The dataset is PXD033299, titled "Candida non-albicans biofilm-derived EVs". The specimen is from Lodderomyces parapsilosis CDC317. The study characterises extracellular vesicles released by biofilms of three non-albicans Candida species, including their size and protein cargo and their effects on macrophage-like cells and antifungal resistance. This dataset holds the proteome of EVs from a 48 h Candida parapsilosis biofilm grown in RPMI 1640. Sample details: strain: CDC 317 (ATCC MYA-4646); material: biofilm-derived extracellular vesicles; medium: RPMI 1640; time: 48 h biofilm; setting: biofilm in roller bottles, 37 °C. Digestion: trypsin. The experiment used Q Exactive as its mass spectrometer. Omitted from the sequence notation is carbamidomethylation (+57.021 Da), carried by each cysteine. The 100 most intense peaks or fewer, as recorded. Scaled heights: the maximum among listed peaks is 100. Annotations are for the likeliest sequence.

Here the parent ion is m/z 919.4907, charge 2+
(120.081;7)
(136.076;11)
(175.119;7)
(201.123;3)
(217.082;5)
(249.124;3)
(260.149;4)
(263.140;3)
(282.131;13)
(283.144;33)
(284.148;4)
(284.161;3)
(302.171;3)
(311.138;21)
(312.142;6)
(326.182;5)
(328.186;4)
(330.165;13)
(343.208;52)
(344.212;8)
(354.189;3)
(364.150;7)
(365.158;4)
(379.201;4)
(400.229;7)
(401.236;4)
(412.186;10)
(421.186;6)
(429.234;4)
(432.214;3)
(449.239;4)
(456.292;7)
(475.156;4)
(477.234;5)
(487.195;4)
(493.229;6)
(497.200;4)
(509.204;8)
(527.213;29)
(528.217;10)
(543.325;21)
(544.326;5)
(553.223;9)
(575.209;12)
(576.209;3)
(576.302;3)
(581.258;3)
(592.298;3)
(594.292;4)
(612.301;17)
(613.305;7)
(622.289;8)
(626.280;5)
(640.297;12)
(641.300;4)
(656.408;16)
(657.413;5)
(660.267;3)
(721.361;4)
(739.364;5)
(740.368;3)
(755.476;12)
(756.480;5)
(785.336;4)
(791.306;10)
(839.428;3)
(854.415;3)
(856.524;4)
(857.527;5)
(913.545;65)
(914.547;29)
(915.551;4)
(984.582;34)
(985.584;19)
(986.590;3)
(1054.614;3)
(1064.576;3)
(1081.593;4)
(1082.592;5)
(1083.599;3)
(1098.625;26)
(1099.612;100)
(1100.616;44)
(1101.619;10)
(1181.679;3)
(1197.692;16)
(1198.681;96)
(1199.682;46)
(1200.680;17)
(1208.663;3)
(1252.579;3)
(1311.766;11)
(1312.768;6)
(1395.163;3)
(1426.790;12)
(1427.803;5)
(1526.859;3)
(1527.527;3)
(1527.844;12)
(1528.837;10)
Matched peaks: 1099.612 is y11, 1198.681 is y12, 913.545 is y9, 343.208 is y3, 1199.682 is y12 isotope, 1100.616 is y11 isotope, 984.582 is y10, 283.144 is a2, 914.547 is y9 isotope, 527.213 is b4, 543.325 is y5, 311.138 is b2, 985.584 is y10 isotope, 612.301 is a5, 1200.680 is y12 2nd isotope, 656.408 is y6, 330.165 is internal-TDI, 640.297 is b5, 1426.790 is y14, 1527.844 is y15, 755.476 is y7, 1311.766 is y13, 136.076 is imm(Y), 528.217 is b4 isotope, 1101.619 is y11 2nd isotope, 412.186 is b3, 1528.837 is y15 isotope, 509.204 is b4-H2O, 344.212 is y3 isotope, 622.289 is b5-H2O, 120.081 is imm(F), 613.305 is a5 isotope, 175.119 is y1, 364.150 is internal-FTD, 456.292 is y4, 1312.768 is y13 isotope, 312.142 is b2 isotope, 217.082 is internal-TD, 1427.803 is y14 isotope, 657.413 is y6 isotope, 326.182 is y3-NH3, 756.480 is y7 isotope, 477.234 is internal-FTDI, 739.364 is b6, 544.326 is y5 isotope, 1082.592 is y11-NH3, 429.234 is internal-TDIV, 721.361 is b6-H2O, 915.551 is y9 2nd isotope, 284.148 is a2 isotope, 641.300 is b5 isotope, 1081.593 is y11-H2O, 856.524 is y8, 328.186 is internal-DIV, 986.590 is y10 2nd isotope, 1083.599 is y11-NH3 isotope, 201.123 is internal-TV, 740.368 is b6 isotope, 249.124 is internal-FT
What it could be: {"YFTDIVN[Deamidated]AGTVISIPAR": "99%"}
Modified residues: deamidation on N7
Molecular formula: C84H132N20O26
Precursor mass error: +2.5 ppm
Matched intensity: 81%
Bond coverage: 14 of 16
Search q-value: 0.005
Protein: Uncharacterized protein (YWP1, G8BAP4)
Protein positions: 77-93
Measured neutral mass: 1836.967 Da